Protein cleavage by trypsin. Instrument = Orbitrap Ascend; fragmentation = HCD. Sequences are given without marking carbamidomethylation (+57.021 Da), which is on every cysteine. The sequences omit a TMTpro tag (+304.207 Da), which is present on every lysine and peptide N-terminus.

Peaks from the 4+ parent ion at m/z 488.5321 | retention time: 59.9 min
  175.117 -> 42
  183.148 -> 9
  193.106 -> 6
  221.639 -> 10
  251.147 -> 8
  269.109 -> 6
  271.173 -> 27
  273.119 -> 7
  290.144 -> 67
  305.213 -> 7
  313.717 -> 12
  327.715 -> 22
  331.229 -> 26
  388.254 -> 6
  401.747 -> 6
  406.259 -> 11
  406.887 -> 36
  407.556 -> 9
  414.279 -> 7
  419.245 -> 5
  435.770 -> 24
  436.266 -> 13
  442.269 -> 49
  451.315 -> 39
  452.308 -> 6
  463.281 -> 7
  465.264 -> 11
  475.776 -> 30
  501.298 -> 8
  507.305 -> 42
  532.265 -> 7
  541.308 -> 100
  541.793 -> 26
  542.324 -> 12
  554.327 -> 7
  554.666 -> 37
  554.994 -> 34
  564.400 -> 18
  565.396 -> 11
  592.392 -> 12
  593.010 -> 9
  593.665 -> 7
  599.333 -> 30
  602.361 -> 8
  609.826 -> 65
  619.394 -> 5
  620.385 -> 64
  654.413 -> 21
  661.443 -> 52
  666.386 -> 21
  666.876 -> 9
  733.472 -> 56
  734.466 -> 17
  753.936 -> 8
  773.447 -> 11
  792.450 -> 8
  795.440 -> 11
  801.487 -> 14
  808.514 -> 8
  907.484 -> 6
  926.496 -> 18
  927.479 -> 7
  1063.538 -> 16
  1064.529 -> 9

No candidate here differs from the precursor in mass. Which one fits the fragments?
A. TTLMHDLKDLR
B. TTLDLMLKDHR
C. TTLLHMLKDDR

Answer: C
In terms of matched b and y ions, the counts are 7 for A, 7 for B and 17 for C.

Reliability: 0.99
Fragment assignments:
  175.12 y1
  290.14 y2
  419.25 y4++
  475.78 y5++
  541.31 y6++
  609.83 y7++
  406.89 y7+++
  666.39 y8++
  773.45 y10++
  406.26 b1
  507.31 b2
  620.39 b3
  733.47 b4
  435.77 b5++
  501.30 b6++
  554.67 b9+++
  593.01 b10+++
  273.12 y2-NH3
  592.39 a3
  251.15 LH internal
  305.21 whole tag